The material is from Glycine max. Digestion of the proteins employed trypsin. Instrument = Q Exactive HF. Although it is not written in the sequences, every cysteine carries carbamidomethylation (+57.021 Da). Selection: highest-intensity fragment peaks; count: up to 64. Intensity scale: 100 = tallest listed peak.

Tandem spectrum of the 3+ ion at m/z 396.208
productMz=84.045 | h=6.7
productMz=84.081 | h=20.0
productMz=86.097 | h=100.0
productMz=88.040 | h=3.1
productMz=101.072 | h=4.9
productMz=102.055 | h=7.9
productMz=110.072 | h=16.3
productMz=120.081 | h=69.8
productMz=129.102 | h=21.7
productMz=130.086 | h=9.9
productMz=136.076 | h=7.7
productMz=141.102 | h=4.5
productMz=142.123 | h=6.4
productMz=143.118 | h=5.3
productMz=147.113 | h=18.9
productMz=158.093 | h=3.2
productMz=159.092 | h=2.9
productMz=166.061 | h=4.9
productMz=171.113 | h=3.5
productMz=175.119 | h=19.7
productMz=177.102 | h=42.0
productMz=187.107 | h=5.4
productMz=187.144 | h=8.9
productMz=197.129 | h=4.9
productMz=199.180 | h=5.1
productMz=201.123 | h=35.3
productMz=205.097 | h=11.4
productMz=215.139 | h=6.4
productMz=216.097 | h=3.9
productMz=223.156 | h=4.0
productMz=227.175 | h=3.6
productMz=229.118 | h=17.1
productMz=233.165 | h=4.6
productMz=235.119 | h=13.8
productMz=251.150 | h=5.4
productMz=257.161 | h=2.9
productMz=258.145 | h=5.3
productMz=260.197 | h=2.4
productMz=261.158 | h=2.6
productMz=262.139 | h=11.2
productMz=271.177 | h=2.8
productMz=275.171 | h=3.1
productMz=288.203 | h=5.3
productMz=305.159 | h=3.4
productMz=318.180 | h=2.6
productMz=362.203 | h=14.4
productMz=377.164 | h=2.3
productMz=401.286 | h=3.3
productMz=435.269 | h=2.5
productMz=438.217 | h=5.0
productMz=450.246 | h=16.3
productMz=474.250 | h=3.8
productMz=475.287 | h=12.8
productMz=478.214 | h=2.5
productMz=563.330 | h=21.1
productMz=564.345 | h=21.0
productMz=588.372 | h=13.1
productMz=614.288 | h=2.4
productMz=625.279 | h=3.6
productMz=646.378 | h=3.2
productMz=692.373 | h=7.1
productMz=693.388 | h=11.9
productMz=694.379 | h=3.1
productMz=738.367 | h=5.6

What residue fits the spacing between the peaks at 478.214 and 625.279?
The gap amounts to 147.065; the matching residue is phenylalanine (F) at residue mass 147.068.

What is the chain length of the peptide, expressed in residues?
Residues: 10.

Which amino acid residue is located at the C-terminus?
Lysine [K].

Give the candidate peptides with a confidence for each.
#1 ITPHLFTDDK, 99%

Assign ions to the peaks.
imm(L/I): 86.097
imm(F): 120.081
y(1)-H2O: 129.102
imm(K-NH3): 84.081
y(1): 147.113
imm(H): 110.072
y(2): 262.139
y(1)-NH3: 130.086
a(2): 187.144
b(2): 215.139
y(6): 738.367
y(7) 2+: 438.217
b(2)-H2O: 197.129
y(5): 625.279
imm(D): 88.040
y(4): 478.214
y(3): 377.164

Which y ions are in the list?
y1, y2, y3, y4, y5, y6 and y7.

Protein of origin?
tRNA-binding domain-containing protein (LOC100779769, I1KB73), residues 354 to 363; the same sequence is also encoded elsewhere (other genes: 1).

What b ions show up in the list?
b2.